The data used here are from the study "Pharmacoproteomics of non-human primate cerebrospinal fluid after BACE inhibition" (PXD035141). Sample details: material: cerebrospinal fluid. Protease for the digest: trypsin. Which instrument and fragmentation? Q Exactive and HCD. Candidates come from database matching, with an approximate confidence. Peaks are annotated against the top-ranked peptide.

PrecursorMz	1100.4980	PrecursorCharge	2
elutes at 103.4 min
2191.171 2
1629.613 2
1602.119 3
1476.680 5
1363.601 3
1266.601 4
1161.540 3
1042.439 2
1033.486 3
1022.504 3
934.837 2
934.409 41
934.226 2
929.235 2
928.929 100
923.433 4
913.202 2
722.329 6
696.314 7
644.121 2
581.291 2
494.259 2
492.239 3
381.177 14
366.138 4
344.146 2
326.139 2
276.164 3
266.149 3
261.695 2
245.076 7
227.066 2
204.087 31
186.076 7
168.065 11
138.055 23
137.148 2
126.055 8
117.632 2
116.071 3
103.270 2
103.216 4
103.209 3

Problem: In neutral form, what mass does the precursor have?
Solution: Evaluating 2 × (m/z − 1.00728) gives 2198.981 Da.

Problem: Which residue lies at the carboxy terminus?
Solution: Residue: arginine (R).

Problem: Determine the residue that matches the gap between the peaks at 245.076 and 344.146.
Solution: The spacing comes out at 99.070. That corresponds to valine (V), residue mass 99.068.

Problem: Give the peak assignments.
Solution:
276.164  y2+
492.239  y4+
722.329  y6+
934.409  y8+
1033.486  y9+
1161.540  y10+
1363.601  y12+
1476.680  y13+
928.929  y17++
245.076  b2+
344.146  b3+
1266.601  b12+
227.066  b2-H2O+
326.139  b3-H2O+
266.149  int PPA
381.177  int PPAD
494.259  int PPADL
581.291  int PPADLS

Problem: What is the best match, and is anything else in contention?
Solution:
- EDVPPADLSDQVPDTESETR (confident)

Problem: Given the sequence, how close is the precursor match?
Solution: Taking 1100.4980 as the calculated m/z, the error equals 0.0 ppm.

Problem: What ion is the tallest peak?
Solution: The peak at m/z 928.929 is y17++: the last 17 residues (PPADLSDQVPDTESETR), charge 2+.

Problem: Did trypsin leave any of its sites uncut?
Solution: No site was missed.